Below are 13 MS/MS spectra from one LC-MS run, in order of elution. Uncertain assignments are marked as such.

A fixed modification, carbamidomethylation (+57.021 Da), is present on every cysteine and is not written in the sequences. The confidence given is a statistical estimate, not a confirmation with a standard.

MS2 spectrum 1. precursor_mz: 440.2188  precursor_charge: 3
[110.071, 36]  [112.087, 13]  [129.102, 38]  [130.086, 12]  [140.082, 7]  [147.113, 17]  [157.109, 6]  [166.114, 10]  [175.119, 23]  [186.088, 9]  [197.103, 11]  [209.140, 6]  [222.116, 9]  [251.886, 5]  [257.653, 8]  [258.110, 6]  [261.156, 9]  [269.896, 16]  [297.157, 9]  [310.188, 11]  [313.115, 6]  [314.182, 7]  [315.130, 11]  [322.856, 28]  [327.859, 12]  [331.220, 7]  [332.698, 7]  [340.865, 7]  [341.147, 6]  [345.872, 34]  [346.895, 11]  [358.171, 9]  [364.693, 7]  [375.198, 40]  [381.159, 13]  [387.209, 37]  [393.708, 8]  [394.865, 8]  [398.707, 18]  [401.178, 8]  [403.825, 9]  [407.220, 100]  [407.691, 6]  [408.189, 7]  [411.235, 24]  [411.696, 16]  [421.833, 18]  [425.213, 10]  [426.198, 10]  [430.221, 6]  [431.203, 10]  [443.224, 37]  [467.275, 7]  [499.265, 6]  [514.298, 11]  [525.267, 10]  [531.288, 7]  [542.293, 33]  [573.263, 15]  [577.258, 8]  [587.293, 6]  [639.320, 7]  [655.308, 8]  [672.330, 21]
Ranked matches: none found

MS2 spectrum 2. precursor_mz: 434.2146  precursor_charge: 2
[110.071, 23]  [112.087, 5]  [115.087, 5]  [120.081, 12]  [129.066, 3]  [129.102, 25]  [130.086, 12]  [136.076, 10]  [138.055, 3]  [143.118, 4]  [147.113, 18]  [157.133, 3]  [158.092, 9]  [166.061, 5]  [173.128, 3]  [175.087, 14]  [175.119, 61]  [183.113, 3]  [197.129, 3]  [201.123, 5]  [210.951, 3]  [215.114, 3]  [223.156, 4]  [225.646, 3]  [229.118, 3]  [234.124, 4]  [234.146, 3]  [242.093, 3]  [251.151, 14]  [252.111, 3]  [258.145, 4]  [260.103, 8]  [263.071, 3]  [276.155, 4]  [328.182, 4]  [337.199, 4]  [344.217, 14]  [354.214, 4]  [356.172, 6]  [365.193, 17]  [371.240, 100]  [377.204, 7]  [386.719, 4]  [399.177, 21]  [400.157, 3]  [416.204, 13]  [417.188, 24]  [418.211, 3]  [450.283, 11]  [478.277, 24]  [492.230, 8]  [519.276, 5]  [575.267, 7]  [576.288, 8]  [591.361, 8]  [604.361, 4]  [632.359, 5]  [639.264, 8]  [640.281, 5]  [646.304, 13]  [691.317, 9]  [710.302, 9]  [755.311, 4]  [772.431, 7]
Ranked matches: none found
Seems to contain ions of: IHGGILAM[Oxidation]DTEK, 3+, precursor 434.22. Ions: y1 147.113, b2 251.151, y2 276.155, b4 365.193, y3 377.204, b5 478.277, y4 492.230, b6 591.361, y5 639.264, y6 710.302

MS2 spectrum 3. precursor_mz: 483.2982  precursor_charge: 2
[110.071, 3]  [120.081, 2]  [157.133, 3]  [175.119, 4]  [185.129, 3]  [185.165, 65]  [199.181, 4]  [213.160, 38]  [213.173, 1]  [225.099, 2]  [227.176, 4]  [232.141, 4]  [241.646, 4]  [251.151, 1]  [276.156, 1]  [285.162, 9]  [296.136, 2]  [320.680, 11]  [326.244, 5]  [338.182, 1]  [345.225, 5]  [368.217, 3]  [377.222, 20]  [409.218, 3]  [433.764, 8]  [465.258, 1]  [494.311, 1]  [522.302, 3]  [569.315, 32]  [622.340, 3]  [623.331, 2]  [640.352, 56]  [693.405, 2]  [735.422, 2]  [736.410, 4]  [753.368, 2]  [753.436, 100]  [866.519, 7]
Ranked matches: no reliable match

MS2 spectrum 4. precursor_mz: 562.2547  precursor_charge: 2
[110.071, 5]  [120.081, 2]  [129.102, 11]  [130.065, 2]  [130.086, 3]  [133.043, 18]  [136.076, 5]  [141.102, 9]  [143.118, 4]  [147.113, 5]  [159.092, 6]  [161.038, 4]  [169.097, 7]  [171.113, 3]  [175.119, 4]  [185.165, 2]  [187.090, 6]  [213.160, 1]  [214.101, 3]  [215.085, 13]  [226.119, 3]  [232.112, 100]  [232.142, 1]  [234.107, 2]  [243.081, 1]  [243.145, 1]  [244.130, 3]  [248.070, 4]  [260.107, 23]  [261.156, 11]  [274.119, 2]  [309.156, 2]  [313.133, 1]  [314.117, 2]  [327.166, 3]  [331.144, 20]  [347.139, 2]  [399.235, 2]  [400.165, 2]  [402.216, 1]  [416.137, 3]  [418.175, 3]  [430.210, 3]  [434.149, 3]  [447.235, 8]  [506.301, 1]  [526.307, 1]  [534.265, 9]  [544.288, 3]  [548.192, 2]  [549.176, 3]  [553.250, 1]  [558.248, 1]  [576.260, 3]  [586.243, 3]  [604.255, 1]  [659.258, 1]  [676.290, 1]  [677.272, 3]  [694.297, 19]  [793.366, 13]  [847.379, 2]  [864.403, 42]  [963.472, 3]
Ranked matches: no confident match

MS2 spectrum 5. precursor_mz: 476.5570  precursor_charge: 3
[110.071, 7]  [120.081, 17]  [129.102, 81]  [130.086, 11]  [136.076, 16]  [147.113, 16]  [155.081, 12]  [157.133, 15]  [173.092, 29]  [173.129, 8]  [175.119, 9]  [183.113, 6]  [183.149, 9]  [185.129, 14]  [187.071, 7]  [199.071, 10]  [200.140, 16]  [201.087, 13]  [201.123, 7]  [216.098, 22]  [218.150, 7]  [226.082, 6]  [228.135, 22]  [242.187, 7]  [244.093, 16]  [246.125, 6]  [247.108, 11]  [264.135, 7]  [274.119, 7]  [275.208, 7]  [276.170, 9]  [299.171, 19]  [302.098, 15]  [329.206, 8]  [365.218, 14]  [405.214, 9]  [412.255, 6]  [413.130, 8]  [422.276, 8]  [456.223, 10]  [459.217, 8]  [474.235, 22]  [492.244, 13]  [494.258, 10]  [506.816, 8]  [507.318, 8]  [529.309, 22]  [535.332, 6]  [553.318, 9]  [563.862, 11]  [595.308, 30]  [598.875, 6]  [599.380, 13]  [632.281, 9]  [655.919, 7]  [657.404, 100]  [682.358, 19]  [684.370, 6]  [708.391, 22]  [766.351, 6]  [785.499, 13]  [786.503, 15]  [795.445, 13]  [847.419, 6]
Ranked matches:
1. AEADDMIEMFKK (prob. 0.99)
Theoretical neutral mass: 1426.6472 Da
Protein: Glutamyl-tRNA(Gln) amidotransferase subunit A (gatA, A0A857DIK4)
Stretches of unproven order: A1-E2, A3-M6
Peak assignments:
m/z 120.081: immonium F
m/z 129.102: y1-H2O
m/z 130.086: y1-NH3
m/z 147.113: y1
m/z 173.092: a2
m/z 201.087: b2
m/z 275.208: y2
m/z 422.276: y3
m/z 553.318: y4
m/z 682.358: y5
m/z 795.445: y6
Probable co-eluting peptide: QYLSPLALNLKPSGIRK, 4+, precursor 475.29. Ions: b3 405.214, b4 492.244, y6 657.404, y7 785.499

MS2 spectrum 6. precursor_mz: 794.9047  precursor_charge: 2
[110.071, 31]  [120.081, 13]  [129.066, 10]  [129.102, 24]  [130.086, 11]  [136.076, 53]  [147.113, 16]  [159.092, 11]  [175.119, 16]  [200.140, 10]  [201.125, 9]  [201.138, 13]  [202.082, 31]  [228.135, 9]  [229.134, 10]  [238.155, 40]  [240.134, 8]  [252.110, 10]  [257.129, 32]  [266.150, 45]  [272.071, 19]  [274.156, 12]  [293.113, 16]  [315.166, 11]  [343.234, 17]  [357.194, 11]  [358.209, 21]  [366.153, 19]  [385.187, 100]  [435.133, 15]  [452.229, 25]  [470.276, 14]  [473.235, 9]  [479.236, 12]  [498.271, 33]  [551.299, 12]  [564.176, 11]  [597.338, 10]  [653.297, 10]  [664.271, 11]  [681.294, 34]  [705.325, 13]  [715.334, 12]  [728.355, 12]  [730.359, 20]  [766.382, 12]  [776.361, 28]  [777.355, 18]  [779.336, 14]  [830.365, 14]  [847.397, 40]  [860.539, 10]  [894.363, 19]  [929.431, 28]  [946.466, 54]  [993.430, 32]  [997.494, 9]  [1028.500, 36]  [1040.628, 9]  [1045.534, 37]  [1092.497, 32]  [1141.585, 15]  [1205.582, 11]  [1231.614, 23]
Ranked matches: not identified

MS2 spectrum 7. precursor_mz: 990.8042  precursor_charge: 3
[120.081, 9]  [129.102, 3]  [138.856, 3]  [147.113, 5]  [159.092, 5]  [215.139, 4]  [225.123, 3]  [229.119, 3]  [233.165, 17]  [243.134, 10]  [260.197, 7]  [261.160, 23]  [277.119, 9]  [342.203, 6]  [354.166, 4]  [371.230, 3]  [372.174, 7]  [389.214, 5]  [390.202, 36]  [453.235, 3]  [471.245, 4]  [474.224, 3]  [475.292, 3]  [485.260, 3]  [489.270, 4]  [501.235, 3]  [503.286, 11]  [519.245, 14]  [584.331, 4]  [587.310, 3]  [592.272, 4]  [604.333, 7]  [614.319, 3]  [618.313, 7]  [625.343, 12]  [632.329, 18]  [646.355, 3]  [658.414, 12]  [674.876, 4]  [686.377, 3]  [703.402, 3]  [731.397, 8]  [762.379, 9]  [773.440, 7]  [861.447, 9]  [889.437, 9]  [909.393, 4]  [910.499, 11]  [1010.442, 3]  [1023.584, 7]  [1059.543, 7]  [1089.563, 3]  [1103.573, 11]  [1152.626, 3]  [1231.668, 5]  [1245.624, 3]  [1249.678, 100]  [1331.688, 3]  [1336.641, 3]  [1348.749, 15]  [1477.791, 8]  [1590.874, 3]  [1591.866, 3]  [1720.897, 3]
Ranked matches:
1. QFIDTTPEGTISCQFWGLGADGTVGANK (prob. 0.90)
Theoretical neutral mass: 2969.3865 Da
Protein: Pyruvate:ferredoxin oxidoreductase (nifJ, A0A857DFJ8)
Stretches of unproven order: Q1-I3, D4-F15, G17-L18, G19-D21, G22-N27
Peak assignments:
m/z 120.081: immonium F
m/z 129.102: y1-H2O
m/z 147.113: y1
m/z 159.092: immonium W
m/z 389.214: b3
m/z 646.355: y7
m/z 889.437: y10
m/z 1059.543: y12
m/z 1245.624: y13
Probable co-eluting peptide: LFELEVPEIHDGIVEIK, 2+, precursor 990.54. Ions: y2 260.197, b2 261.160, b3 390.202, b4 503.286, b5 632.329, y6 658.414, b6 731.397, y7 773.440, y8 910.499, y9 1023.584, y10 1152.626, y11 1249.678, y12 1348.749, y13 1477.791, y14 1590.874

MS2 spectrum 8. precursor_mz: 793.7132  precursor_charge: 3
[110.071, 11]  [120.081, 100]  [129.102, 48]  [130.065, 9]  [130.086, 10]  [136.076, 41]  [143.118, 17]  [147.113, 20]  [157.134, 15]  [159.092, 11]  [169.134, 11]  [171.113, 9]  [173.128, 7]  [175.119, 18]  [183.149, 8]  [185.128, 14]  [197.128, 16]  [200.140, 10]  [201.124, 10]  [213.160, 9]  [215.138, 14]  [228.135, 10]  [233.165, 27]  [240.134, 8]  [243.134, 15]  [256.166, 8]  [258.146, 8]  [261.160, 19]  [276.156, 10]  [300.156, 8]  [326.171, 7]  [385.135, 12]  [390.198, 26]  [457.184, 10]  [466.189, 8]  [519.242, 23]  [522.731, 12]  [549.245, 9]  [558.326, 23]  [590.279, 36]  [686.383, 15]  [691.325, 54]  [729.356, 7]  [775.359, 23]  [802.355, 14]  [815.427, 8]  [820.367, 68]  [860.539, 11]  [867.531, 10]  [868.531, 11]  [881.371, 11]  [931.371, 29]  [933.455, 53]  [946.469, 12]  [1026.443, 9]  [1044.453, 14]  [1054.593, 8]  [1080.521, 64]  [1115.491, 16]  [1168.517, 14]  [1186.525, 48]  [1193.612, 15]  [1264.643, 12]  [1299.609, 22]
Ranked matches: no confident match

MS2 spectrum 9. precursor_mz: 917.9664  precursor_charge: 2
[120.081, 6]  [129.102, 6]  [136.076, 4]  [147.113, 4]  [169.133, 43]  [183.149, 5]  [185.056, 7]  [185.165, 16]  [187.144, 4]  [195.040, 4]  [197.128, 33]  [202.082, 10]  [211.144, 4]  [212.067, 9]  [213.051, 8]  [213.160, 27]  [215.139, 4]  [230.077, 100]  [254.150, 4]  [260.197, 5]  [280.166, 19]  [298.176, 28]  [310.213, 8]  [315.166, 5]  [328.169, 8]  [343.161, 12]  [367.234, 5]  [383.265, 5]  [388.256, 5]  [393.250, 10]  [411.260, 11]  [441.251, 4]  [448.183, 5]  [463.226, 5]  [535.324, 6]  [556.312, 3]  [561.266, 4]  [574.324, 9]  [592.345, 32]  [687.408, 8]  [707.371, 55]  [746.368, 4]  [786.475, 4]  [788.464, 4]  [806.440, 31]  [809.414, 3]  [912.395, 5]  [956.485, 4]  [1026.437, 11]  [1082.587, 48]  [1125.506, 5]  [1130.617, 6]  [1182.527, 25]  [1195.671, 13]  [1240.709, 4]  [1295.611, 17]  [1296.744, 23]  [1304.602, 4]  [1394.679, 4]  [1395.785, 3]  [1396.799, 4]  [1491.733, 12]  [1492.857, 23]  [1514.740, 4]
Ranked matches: not identified

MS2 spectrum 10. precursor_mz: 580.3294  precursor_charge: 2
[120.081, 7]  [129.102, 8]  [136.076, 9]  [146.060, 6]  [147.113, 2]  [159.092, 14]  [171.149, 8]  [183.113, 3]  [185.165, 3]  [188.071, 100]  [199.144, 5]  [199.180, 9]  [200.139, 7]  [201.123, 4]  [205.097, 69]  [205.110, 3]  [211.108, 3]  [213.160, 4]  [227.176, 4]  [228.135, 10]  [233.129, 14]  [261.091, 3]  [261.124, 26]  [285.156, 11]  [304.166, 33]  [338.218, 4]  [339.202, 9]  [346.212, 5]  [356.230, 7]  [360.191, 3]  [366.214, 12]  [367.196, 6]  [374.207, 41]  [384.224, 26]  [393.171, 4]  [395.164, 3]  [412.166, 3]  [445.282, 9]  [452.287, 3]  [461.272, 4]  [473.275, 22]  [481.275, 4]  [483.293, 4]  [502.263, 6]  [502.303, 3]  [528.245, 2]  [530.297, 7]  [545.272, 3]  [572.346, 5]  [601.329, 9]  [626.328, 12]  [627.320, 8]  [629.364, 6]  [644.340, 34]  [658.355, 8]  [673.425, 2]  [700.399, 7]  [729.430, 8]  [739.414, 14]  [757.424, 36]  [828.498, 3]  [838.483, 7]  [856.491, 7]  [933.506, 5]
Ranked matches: no confident match

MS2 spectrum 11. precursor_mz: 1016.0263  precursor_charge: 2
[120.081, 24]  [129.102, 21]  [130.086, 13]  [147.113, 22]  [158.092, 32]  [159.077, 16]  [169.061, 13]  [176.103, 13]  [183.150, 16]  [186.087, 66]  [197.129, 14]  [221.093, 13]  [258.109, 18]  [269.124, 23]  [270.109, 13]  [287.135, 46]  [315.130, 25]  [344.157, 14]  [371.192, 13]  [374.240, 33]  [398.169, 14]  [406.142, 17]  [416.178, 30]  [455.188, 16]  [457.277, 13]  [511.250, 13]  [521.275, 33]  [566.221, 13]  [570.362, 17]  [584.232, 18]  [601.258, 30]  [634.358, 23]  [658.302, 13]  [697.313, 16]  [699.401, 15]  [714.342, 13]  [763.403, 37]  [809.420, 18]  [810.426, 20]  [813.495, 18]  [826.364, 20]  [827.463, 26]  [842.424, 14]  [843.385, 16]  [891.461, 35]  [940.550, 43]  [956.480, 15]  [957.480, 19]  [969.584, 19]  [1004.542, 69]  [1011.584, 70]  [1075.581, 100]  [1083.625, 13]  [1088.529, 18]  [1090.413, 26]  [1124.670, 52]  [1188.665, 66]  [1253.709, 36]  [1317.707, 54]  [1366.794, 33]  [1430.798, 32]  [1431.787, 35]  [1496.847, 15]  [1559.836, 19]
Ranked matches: no reliable match

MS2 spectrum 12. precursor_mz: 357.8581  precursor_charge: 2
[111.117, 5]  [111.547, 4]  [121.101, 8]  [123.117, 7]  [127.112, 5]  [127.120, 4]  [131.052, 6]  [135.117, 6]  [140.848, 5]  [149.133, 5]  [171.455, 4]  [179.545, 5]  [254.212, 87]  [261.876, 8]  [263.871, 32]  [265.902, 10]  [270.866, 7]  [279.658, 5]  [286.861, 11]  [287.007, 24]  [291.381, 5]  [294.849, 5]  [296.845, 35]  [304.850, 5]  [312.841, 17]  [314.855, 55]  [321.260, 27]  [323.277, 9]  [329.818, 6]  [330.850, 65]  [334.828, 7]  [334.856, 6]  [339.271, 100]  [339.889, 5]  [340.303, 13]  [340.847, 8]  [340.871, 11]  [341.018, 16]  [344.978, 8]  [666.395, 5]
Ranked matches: no reliable match

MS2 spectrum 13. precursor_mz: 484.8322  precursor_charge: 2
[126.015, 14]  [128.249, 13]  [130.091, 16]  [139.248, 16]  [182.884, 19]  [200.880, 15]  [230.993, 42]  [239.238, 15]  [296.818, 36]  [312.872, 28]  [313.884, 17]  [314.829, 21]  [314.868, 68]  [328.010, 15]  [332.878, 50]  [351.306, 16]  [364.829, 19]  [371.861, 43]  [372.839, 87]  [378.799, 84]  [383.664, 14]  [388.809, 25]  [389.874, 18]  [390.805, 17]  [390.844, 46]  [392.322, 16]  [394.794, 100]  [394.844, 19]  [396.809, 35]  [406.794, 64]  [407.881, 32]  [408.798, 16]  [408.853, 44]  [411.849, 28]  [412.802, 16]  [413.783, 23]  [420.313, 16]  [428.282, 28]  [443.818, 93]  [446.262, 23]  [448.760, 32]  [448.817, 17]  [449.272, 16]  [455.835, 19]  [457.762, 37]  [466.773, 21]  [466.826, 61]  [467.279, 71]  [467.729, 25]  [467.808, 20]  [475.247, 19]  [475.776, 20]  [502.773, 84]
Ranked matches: none found

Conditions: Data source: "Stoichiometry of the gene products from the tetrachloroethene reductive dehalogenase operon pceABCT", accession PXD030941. The biological source of the sample is Dehalobacter restrictus. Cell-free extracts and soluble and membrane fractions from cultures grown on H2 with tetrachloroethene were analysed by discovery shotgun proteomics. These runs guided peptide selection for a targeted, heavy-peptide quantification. Protease: trypsin. Instrument: Orbitrap Exploris 480, HCD.